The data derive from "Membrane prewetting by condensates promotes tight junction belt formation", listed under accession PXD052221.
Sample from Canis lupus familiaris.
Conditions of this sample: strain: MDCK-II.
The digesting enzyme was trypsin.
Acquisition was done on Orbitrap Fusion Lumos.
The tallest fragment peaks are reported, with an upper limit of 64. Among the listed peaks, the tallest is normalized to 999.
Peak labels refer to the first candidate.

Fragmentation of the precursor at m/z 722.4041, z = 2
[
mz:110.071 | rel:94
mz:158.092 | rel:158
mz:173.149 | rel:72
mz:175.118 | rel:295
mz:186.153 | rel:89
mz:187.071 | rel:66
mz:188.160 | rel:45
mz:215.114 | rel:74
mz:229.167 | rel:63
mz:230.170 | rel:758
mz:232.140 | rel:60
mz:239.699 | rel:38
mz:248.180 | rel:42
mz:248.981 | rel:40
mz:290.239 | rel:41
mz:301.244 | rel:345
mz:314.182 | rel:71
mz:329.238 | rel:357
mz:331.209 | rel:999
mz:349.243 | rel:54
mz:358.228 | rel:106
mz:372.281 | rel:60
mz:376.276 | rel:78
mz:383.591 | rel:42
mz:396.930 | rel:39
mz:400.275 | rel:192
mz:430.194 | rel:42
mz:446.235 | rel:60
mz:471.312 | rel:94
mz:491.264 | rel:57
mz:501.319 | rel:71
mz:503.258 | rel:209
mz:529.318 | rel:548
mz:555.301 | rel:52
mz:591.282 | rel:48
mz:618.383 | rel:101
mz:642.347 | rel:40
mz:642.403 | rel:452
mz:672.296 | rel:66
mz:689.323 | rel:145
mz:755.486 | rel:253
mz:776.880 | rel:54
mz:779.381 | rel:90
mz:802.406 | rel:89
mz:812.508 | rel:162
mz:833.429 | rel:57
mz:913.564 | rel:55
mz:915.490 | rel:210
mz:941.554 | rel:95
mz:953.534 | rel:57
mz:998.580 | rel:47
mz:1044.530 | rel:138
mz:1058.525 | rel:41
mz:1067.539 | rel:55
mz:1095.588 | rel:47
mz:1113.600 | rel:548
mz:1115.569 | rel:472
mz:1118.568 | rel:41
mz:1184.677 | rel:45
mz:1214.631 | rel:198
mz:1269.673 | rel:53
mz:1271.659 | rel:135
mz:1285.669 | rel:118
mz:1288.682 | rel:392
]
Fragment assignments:
158.09,y1-NH3+
175.12,y1+
187.07,int GE
215.11,y2-NH3+
230.17,whole tag
232.14,y2+
301.24,a1+
314.18,y3-NH3+
329.24,b1+
331.21,y3+
372.28,a2+
400.28,b2+
446.24,y4+
501.32,a3+
503.26,y5+
529.32,b3+
642.40,b4+
672.30,y7-NH3+
689.32,y7+
755.49,b5+
802.41,y8+
812.51,b6+
915.49,y9+
941.55,b7+
998.58,b8+
1044.53,y10+
1095.59,b9-H2O+
1113.60,b9+
1115.57,y11+
Proposed peptide: (tmt)-VAELLGEGDVGR [0.99]
Mods: a TMT 6/10/11-plex tag on the N-terminus
Elemental formula: C59[13C]4H107N16[15N]O21
Cleavages seen: 11 of 11
Protein match: Kinesin light chain (KLC4, A0A8C0NA31)
Observed mass: 1442.794 Da
Stretches of unproven order: none